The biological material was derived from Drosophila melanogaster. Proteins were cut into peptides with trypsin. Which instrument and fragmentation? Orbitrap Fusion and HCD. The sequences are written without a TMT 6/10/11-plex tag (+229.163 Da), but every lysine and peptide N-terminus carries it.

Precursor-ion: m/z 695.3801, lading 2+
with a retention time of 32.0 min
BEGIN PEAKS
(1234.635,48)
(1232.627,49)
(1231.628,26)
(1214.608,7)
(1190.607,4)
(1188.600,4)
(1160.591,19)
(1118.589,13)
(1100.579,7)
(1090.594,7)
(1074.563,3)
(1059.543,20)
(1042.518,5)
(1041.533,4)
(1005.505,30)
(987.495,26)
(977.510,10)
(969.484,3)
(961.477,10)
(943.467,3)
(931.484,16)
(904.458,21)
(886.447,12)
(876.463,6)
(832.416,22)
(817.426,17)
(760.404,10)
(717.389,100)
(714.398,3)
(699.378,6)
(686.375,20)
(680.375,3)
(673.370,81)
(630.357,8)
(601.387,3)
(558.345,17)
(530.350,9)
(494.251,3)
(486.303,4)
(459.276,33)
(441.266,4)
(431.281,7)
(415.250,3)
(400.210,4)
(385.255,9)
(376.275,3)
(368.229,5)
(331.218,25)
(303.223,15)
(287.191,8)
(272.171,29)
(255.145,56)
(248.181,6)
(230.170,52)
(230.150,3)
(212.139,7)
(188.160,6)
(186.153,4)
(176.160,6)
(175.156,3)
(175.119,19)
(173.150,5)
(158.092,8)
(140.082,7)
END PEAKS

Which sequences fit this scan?
  TQVDSGSTLPR [0.99]

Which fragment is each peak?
{"y1-NH3": 158.092, "y1": 175.119, "intact tag": 230.170, "y2-NH3": 255.145, "y2": 272.171, "a1": 303.223, "b1": 331.218, "y3-NH3": 368.229, "y3": 385.255, "a2": 431.281, "b2-H2O": 441.266, "b2": 459.276, "y4": 486.303, "a3": 530.350, "b3": 558.345, "y6": 630.357, "b4": 673.370, "p-H2O++": 686.375, "y7-H2O": 699.378, "y7": 717.389, "b5": 760.404, "b6": 817.426, "y8": 832.416, "a7": 876.463, "b7-H2O": 886.447, "b7": 904.458, "y9": 931.484, "a8": 977.510, "b8-H2O": 987.495, "b8": 1005.505, "y10-H2O": 1041.533, "y10-NH3": 1042.518, "y10": 1059.543, "a9": 1090.594, "b9-H2O": 1100.579, "b9": 1118.589}

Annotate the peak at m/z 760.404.
The m/z 760.404 peak is b5, meaning the first 5 residues (TQVDS), charge 1+.

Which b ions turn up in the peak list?
b1, b2, b3, b4, b5, b6, b7, b8 and b9.